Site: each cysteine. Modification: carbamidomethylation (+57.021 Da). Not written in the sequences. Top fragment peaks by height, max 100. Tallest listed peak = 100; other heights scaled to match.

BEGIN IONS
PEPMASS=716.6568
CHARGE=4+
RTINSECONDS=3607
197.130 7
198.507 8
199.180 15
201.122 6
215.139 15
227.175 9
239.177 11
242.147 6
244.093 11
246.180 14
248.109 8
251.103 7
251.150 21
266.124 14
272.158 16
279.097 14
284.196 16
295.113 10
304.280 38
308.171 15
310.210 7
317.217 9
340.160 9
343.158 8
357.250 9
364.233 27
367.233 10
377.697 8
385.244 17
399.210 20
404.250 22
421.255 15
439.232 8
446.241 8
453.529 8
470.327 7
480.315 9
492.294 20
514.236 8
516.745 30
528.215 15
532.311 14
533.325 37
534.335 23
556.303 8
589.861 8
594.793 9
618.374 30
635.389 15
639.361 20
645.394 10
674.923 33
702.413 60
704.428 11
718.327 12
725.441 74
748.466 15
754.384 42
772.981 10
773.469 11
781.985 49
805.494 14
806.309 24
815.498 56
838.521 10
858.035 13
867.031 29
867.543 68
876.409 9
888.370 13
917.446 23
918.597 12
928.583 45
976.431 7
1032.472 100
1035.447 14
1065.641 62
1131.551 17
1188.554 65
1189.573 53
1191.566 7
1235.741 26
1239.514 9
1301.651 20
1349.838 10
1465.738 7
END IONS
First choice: LIHQFDYDVGLLTLGIHLLGIQSAVK
Confidence: 0.99
Lower-ranked matches: none close
PTMs: none | Molecular formula: C134H215N33O36 | Calculated monoisotopic mass: 2862.6008 Da | Bonds covered: 23 of 25 | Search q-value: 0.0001 | Protein: Putative anonymous antigen-1 (TGGT1_312630, S7W1P0) | Location: 2162-2187 | Species: Toxoplasma gondii | Measured neutral mass: 2862.598 Da | Order not fixed by the main ion series: V25-K26
Assignments:
246.18,y2
317.22,y3
404.25,y4
532.31,y5
645.39,y6
702.41,y7
815.50,y8
928.58,y9
1065.64,y10
533.33,y10^2
589.86,y11^2
1235.74,y12
618.37,y12^2
674.92,y13^2
725.44,y14^2
781.99,y15^2
838.52,y16^2
867.03,y17^2
227.18,b2
364.23,b3
492.29,b4
639.36,b5
754.38,b6
377.70,b6^2
917.45,b7
1032.47,b8
516.75,b8^2
1131.55,b9
1188.55,b10
594.79,b10^2
1301.65,b11
772.98,y15-H2O^2
773.47,y15-NH3^2
858.04,y17-H2O^2
199.18,a2
197.13,internal LT-H2O
215.14,internal LT
251.10,internal DY-CO
251.15,internal IH
266.12,internal HQ
272.16,internal TLG
279.10,internal DY
284.20,internal GLL
308.17,internal GIH
385.24,internal GLLT
421.26,internal LGIH

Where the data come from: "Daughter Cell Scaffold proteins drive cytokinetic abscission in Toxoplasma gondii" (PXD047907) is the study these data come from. Organism(s): Toxoplasma gondii GT1. Sample details: material: tachyzoites. Protease used: trypsin. Instrument: Q Exactive.